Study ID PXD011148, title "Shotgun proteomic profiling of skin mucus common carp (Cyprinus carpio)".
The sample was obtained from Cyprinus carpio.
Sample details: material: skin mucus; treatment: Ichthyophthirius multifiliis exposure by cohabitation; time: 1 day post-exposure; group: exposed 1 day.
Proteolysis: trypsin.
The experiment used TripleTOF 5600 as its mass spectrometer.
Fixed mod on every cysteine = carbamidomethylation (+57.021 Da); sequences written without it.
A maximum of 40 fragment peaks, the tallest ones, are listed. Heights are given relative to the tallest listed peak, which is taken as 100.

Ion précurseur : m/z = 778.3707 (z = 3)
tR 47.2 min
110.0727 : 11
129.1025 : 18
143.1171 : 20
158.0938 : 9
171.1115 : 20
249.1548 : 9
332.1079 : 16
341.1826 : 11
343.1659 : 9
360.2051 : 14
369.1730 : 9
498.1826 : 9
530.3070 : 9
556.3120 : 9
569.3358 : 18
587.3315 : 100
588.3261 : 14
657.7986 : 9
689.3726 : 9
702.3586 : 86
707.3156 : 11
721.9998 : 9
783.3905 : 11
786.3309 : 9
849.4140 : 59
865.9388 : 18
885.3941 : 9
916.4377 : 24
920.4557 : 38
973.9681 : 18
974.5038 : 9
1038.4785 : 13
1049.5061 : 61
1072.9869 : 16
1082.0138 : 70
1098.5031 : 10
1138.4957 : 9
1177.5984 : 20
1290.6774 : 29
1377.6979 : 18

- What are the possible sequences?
  GLSEDTTDHSLKEAFDGAVNAR (0.99)

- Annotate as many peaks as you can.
  360.2051 (y3) | 530.3070 (y5) | 587.3315 (y6) | 702.3586 (y7) | 849.4140 (y8) | 920.4557 (y9) | 1049.5061 (y10) | 1177.5984 (y11) | 1290.6774 (y12) | 1377.6979 (y13) | 689.3726 (y13++) | 865.9388 (y16++) | 916.4377 (y17++) | 973.9681 (y18++) | 1038.4785 (y19++) | 1082.0138 (y20++) | 171.1115 (b2) | 707.3156 (b13++) | 158.0938 (y1-NH3) | 343.1659 (y3-NH3) | 1072.9869 (y20-H2O++) | 369.1730 (b4-H2O) | 1138.4957 (b11-H2O) | 143.1171 (a2) | 332.1079 (internal SED) | 110.0727 (imm. H)

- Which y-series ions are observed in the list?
  y3, y5, y6, y7, y8, y9, y10, y11, y12, y13, y16, y17, y18, y19 and y20.